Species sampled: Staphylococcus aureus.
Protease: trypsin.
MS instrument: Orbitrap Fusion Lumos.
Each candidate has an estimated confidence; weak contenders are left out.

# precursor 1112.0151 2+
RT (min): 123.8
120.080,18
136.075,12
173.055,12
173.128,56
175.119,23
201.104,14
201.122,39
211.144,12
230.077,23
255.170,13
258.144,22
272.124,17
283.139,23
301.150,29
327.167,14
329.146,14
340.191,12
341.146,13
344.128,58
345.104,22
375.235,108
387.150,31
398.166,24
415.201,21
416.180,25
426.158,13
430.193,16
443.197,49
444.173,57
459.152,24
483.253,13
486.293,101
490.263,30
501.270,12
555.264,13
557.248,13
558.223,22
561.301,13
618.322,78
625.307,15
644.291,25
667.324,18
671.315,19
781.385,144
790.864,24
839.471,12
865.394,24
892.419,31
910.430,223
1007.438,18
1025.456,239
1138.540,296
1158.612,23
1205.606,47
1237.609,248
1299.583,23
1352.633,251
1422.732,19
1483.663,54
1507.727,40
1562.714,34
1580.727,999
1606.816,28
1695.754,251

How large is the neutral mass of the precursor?
2222.016 Da, found by subtracting 1.00728 from the m/z and multiplying the difference by 2.

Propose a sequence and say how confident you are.
- SLGNGVDPMDVIDEYGADSLR - 99%

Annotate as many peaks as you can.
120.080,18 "unknown"
136.075,12 "immonium Y"
173.055,12 "unknown"
173.128,56 "a2"
175.119,23 "y1"
201.104,14 "unknown"
201.122,39 "b2"
211.144,12 "unknown"
230.077,23 "unknown"
255.170,13 "unknown"
258.144,22 "b3"
272.124,17 "int GVD"
283.139,23 "unknown"
301.150,29 "unknown"
327.167,14 "unknown"
329.146,14 "unknown"
340.191,12 "unknown"
341.146,13 "unknown"
344.128,58 "int DPM"
345.104,22 "unknown"
375.235,108 "y3"
387.150,31 "unknown"
398.166,24 "unknown"
415.201,21 "unknown"
416.180,25 "unknown"
426.158,13 "unknown"
430.193,16 "unknown"
443.197,49 "int VDPM"
444.173,57 "unknown"
459.152,24 "int DPMD"
483.253,13 "unknown"
486.293,101 "unknown"
490.263,30 "y4"
501.270,12 "unknown"
555.264,13 "unknown"
557.248,13 "unknown"
558.223,22 "unknown"
561.301,13 "y5"
618.322,78 "y6"
625.307,15 "unknown"
644.291,25 "unknown"
667.324,18 "unknown"
671.315,19 "unknown"
781.385,144 "y7"
790.864,24 "y14^2+"
839.471,12 "unknown"
865.394,24 "unknown"
892.419,31 "y8-18"
910.430,223 "y8"
1007.438,18 "y9-18"
1025.456,239 "y9"
1138.540,296 "y10"
1158.612,23 "unknown"
1205.606,47 "unknown"
1237.609,248 "y11"
1299.583,23 "unknown"
1352.633,251 "y12"
1422.732,19 "unknown"
1483.663,54 "y13"
1507.727,40 "unknown"
1562.714,34 "y14-18"
1580.727,999 "y14"
1606.816,28 "unknown"
1695.754,251 "y15"

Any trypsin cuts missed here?
No, none.

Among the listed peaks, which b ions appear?
b2 and b3.